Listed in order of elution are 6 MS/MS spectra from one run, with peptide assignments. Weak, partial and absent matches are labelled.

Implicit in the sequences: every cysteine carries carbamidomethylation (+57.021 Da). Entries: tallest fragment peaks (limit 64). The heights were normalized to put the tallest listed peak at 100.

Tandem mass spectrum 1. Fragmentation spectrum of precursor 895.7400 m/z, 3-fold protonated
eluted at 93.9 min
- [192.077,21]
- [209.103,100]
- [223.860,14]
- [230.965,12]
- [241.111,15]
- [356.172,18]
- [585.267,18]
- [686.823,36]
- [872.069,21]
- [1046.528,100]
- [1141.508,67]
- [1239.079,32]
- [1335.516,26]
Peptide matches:
  AHFDEMNILATYHPTDKDYGSMK with an M+1 precursor (prob. 0.40)
  AHFDEMN(deam)ILATYHPTDKDYGSMK (prob. 0.15)
  something else (prob. 0.45)
A deamidated peptide is hard to tell from a heavier isotope of the unmodified one.
Measured neutral mass: 2684.198 Da (M+1 peak)
Fragment matches, taking the likeliest candidate: b2 (209.103); y10 (1141.508); y5 (585.267); b3 (356.172)

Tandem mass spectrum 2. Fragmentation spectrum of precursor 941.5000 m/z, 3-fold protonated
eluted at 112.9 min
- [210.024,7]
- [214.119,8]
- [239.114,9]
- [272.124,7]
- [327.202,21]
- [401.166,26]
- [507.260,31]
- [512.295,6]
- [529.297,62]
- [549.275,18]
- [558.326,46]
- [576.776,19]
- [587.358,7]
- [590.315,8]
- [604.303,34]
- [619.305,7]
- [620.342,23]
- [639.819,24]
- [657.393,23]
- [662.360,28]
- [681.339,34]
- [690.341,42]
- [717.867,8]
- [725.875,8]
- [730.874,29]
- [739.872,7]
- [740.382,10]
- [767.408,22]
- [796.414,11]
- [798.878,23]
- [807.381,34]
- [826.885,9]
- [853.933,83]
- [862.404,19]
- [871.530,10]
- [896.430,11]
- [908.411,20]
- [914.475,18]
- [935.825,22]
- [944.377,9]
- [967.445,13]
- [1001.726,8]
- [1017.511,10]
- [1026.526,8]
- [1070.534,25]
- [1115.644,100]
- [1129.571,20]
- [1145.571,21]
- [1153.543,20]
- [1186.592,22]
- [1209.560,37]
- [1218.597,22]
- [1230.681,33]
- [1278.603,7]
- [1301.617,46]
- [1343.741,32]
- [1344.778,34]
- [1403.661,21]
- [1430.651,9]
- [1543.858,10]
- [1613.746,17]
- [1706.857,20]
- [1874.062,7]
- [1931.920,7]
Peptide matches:
  AAEELEKEGIHATVIDPFTIKPLDGK with an M+1 precursor (prob. 0.99)
Matched intensity: 49%; Bonds covered: 13 of 25; Species: Caenorhabditis elegans; Measured neutral mass: 2821.478 Da (M+1 peak)
Fragment matches: y10 (1115.644); b16^2 (853.933); y5 (529.297); y10^2 (558.326); b13^2 (690.341); b11^2 (604.303); b13-H2O^2 (681.339); y11 (1230.681); y12 (1343.741); b14-H2O^2 (730.874); b4 (401.166); b10 (1070.534); b12^2 (639.819); y6 (657.393); b16 (1706.857); b15^2 (796.414); b19-H2O^2 (1017.511); y8 (871.530); y14 (1543.858); b19^2 (1026.526); b14^2 (739.872); b3 (272.124); int PFTIK (587.358)

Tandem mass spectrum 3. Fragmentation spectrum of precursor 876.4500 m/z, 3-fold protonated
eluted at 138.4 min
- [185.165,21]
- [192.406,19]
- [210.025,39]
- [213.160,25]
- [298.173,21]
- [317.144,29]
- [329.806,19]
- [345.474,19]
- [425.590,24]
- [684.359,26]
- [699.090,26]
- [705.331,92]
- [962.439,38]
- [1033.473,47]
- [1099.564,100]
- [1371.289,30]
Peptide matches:
  STQIPIDRDELVLLAEQCEQIR with an M+1 precursor (prob. 0.60)
  something else (prob. 0.40)
Measured neutral mass: 2626.328 Da (M+1 peak)
Fragment matches: y5 (705.331); y8 (1033.473); y7 (962.439); b3 (317.144); b12^2 (684.359); int LV (213.160); int LV-CO (185.165)

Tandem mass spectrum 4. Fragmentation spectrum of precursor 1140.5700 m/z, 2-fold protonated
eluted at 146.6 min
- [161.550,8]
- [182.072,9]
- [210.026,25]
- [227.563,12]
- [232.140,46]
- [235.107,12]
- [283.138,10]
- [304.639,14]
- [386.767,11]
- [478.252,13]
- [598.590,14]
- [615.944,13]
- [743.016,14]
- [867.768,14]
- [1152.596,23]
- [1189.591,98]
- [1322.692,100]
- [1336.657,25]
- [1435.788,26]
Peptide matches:
  VAQTDEAEIGLTYDELSVIGR with an M+1 precursor (prob. 0.55)
  VAQ(deam)TDEAEIGLTYDELSVIGR (prob. 0.05)
  something else (prob. 0.40)
A deamidated peptide is hard to tell from a heavier isotope of the unmodified one.
Measured neutral mass: 2279.125 Da (M+1 peak)
Fragment matches, taking the likeliest candidate: y12 (1322.692); y2 (232.140); y13 (1435.788); y10 (1152.596)

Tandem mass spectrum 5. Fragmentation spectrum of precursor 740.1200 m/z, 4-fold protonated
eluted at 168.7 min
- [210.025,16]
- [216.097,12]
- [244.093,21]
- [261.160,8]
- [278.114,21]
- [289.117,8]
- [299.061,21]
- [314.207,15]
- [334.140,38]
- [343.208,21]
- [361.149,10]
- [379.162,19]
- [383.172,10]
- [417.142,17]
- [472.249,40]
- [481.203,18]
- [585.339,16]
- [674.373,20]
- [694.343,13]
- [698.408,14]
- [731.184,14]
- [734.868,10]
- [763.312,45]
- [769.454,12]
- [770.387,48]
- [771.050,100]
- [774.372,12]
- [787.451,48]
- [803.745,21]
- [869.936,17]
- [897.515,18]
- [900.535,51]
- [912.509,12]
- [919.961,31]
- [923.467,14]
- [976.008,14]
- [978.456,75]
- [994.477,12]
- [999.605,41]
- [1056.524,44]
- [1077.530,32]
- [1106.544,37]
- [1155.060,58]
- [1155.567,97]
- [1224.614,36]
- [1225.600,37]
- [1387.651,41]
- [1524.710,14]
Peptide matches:
  GIYNTVPTCLVTLHYFVGFSHLMMR with an M+1 precursor (prob. 0.50)
  GIYN(deam)TVPTCLVTLHYFVGFSHLMMR (prob. 0.40)
A deamidated peptide is hard to tell from a heavier isotope of the unmodified one.
Species: Caenorhabditis elegans; Measured neutral mass: 2956.451 Da (M+1 peak)
Fragment matches, taking the likeliest candidate: y19^2 isotope (1155.567); y8 (978.456); y19^2 (1155.060); y19^3 (770.387); y11 (1387.651); y18^2 (1106.544); y10 (1224.614); y9 (1077.530); int YNT (379.162); y14^2 (869.936); int LVT (314.207); y12 (1524.710); y16^2 (976.008); y11^2 (694.343); y6 (774.372); int YNT-H2O (361.149)

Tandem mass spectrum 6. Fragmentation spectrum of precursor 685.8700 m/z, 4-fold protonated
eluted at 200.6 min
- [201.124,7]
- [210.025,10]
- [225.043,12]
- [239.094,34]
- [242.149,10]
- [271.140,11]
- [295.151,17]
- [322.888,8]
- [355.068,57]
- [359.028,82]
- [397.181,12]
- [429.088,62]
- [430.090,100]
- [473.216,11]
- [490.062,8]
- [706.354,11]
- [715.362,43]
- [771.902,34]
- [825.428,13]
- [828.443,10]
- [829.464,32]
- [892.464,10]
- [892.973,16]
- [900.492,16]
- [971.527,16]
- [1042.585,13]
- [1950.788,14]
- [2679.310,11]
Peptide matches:
  AAQMAGLTVLQLINDGTAAALSHGIFR with an M+1 precursor (prob. 0.75)
  AAQMAGLTVLQ(deam)LINDGTAAALSHGIFR (prob. 0.10)
A deamidated peptide is hard to tell from a heavier isotope of the unmodified one.
Species: Caenorhabditis elegans; Measured neutral mass: 2739.451 Da (M+1 peak)
Fragment matches, taking the likeliest candidate: y14^2 (715.362); y15^2 (771.902); y7 (829.464); y9 (971.527); y17^2 isotope (892.973); y8 (900.492); y10 (1042.585); b9-H2O (825.428); y14-H2O^2 (706.354); b3 (271.140); b5 (473.216); y17^2 (892.464); int AGL (242.149); y16^2 (828.443)

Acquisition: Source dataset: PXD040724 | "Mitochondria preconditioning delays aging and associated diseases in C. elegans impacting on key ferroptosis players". The sample analysed here came from Caenorhabditis elegans. Recorded for this sample: material: whole worms; extract: tryptic digest of worm lysate. Proteins were digested with trypsin. MS instrument: Q Exactive.